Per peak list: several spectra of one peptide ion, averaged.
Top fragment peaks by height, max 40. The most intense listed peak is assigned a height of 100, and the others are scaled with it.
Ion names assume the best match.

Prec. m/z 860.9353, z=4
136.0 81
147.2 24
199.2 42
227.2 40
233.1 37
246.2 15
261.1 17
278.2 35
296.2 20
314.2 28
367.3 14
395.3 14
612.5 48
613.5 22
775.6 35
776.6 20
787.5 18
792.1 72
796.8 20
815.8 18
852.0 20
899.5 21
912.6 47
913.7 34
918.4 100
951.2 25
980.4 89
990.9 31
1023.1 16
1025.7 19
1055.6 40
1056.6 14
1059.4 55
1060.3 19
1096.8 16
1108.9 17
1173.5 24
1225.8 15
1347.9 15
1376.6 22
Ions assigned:
147.2,y1 +K
246.2,y2 +V
612.5,y6
775.6,y7 +Y
912.6,y8 +H
1025.7,y9 +L
1096.8,y10 +A
1225.8,y11 +E
990.9,y18²⁺
1059.4,y19²⁺ +H
815.8,y22³⁺ +VEV
1347.9,y24²⁺ +SY
1376.6,y25²⁺ +G
951.2,y26³⁺ +V
1023.1,y28³⁺ +ES
1055.6,y29³⁺ +P
278.2,b2 +YN
296.2,b5²⁺ +PES
787.5,y15-H2O²⁺
261.1,b2-NH3
796.8,y15²⁺ or b14²⁺
1108.9,y20²⁺ or b20²⁺
1173.5,y21²⁺ or b21²⁺
136.0,imm(Y)
613.5,y6 13C
776.6,y7 13C
913.7,y8 13C
What it could be: {"YNPESVGSYVEVHMEQGPVLEALHYPLGVVK": "almost certain"}
Calculated monoisotopic mass: 3439.7122 Da
Matched intensity: 59%
Bond coverage: 16 of 30
Residues the ladder does not order: Y1-N2, E4-S5, S8-Y9, V10-V12, M14-L20, P26-V29

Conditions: Taxon: Zea mays. Peptide fragmentation: HCD. Fragments were measured at unit resolution, so match them within 0.5 m/z.